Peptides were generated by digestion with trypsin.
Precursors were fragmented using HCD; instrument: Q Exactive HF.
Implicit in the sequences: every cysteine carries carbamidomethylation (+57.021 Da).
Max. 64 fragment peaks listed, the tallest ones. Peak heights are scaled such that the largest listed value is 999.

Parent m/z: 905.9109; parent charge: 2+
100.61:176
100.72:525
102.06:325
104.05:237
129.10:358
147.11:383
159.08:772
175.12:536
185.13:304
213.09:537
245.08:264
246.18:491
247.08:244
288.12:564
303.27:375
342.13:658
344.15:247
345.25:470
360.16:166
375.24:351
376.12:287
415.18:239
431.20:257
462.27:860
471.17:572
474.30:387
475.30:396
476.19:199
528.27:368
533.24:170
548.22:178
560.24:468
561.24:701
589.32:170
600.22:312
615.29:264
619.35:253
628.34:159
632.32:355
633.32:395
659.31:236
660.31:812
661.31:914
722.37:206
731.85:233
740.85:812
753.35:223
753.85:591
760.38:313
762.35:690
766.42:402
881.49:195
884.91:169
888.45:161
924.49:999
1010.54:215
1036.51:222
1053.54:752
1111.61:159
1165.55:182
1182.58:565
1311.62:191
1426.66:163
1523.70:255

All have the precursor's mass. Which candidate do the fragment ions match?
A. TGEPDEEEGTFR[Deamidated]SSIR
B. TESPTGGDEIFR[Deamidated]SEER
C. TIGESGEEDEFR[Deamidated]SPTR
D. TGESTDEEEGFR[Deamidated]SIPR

A. b and y ions matched: 14 for A, 2 for B, 1 for C and 6 for D.

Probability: 0.90
Assignments: 102.06 [Imm-E]; 159.08 [b2]; 175.12 [y1]; 288.12 [b3]; 342.13 [int(EPD)]; 375.24 [y3]; 462.27 [y4]; 471.17 [int(EPDE)]; 600.22 [int(PDEEE)]; 619.35 [y5]; 753.35 [y13-H2O²⁺]; 753.85 [y13-NH3²⁺]; 762.35 [y13²⁺]; 766.42 [y6]; 924.49 [y8]; 1036.51 [y9-NH3]; 1053.54 [y9]; 1165.55 [y10-NH3]; 1182.58 [y10]; 1311.62 [y11]; 1426.66 [y12]; 1523.70 [y13]